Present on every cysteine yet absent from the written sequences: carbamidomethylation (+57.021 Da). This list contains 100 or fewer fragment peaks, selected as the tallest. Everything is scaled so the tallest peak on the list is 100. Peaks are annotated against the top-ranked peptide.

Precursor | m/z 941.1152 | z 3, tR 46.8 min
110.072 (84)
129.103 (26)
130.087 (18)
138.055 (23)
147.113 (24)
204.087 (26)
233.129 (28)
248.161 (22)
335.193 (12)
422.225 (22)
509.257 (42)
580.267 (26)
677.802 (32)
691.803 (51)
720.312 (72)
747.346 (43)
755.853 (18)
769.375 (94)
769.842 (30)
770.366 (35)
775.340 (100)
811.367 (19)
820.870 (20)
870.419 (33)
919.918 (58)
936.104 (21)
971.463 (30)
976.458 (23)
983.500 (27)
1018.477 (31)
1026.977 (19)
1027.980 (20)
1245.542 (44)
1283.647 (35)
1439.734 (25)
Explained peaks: 775.340: b6, 769.375: y7, 110.072: immonium H, 720.312: b13^2+, 919.918: b17^2+, 691.803: b12^2+, 1245.542: b11, 747.346: a6, 509.257: y5, 1283.647: y12, 870.419: y8, 1018.477: b19-NH3^2+, 971.463: b8, 769.842: b14^2+, 983.500: y9, 129.103: y1-H2O, 1439.734: y14, 147.113: y1, 976.458: b18^2+, 248.161: y2, 422.225: y4, 1026.977: b19^2+, 811.367: b15-H2O^2+, 130.087: y1-NH3, 335.193: y3
Candidate: REECSIPVCGGHGVTAQLTPYSSSTK
Confidence in the match: 99%
Elemental formula: C117H189N35O42S2; Theoretical neutral mass: 2820.3171 Da; Precursor mass error: +2.4 ppm; Backbone bonds with an ion: 14 of 25; Protein match: Prothrombin (F2, F7BFJ1); Location: 179-204; Species: Equus caballus; Order taken from the database: R1-I6, P7-V8, C9-G11, T15-Q17, P20-Y21

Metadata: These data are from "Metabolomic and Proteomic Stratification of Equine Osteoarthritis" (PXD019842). Taxonomy: Equus caballus. Sample details: material: synovial fluid; extract: ProteoMiner depleted. Peptides were generated by digestion with trypsin. Instrument: Q Exactive.